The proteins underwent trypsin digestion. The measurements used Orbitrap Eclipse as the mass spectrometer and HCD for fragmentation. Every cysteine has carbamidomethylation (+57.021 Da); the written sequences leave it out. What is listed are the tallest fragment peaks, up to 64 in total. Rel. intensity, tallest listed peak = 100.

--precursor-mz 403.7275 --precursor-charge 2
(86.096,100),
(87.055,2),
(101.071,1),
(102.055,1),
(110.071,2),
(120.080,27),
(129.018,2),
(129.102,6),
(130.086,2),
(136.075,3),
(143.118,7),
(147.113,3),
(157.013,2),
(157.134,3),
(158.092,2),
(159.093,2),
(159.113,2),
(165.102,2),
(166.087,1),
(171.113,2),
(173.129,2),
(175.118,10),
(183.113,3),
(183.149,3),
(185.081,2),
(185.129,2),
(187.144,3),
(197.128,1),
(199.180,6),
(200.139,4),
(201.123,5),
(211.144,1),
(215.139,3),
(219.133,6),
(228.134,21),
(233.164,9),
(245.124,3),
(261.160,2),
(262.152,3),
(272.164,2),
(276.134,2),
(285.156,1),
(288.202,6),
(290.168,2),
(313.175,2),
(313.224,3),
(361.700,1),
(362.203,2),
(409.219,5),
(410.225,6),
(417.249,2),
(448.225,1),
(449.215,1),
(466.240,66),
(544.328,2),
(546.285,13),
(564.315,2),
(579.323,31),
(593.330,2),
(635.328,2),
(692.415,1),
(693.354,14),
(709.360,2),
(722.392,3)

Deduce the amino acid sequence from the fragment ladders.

Charge 2+ and m/z 403.7275 put the neutral mass of the precursor at 805.440 Da.

Beginning at water plus a proton (19.018), read the y ions from the C-terminus:
y1 175.118: +156.100 = R
y2 262.152: +87.034 = S
y3 409.219: +147.067 = F
y4 466.240: +57.021 = G
y5 579.323: +113.083 = L/I
From the last y ion up to MH+: 227.12 = a gap that may be A + R, or L/I + N, or Q + V (this step gives no order)

What the steps support is [227.12]LGFSR; they leave the rest open. I and L are not distinguished.

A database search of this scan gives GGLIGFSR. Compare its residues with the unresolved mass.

- GGL: calculated 227.127, observed 227.12
The peptide's calculated mass is 805.445 Da.

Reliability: 99%
Peak labels: 86.096 is immonium L/I; 87.055 is a2; 120.080 is immonium F; 143.118 is int GL-CO; 158.092 is y1-NH3; 171.113 is int GL; 175.118 is y1; 200.139 is a3; 228.134 is b3; 245.124 is y2-NH3; 262.152 is y2; 290.168 is y5^2+; 409.219 is y3; 448.225 is y4-H2O; 449.215 is y4-NH3; 466.240 is y4; 579.323 is y5